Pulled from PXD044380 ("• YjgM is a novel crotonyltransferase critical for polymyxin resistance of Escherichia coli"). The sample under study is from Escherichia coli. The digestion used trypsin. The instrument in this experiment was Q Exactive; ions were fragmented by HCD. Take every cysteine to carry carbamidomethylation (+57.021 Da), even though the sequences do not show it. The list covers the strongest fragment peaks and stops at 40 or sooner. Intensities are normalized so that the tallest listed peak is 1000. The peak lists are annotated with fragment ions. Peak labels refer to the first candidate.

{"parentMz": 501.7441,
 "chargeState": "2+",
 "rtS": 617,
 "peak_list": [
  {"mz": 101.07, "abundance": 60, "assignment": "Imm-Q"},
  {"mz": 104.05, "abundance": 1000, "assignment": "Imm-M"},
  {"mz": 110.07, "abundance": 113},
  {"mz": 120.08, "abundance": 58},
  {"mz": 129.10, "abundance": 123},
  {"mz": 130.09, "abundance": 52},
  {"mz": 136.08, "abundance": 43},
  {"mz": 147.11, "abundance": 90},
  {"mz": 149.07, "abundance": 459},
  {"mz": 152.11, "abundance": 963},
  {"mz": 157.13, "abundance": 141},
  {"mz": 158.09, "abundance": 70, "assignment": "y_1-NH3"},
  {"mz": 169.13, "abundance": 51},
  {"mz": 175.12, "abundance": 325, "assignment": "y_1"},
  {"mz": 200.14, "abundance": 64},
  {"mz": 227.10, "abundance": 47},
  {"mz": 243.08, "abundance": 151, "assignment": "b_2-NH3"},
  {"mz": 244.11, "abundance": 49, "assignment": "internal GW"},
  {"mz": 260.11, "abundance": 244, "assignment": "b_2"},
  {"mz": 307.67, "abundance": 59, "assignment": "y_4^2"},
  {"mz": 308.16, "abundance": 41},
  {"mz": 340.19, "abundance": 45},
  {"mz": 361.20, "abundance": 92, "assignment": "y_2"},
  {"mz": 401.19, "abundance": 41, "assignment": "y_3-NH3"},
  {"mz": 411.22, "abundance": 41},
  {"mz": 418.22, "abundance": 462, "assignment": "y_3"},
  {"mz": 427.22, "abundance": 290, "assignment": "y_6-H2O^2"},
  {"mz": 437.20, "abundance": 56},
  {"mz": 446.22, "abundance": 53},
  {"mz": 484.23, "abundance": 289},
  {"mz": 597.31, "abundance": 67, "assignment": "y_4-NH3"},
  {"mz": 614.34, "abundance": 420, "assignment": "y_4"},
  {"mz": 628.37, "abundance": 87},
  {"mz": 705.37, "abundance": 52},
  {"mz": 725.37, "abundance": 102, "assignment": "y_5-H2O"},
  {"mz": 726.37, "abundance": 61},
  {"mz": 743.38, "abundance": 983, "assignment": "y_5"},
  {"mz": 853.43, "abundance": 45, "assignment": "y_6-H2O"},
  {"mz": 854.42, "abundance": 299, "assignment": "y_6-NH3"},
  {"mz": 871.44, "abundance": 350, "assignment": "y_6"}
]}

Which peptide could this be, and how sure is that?
MQEK(+68.03)GWR
Assignment confidence: very strong

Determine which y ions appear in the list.
y1, y2, y3, y4, y5 and y6.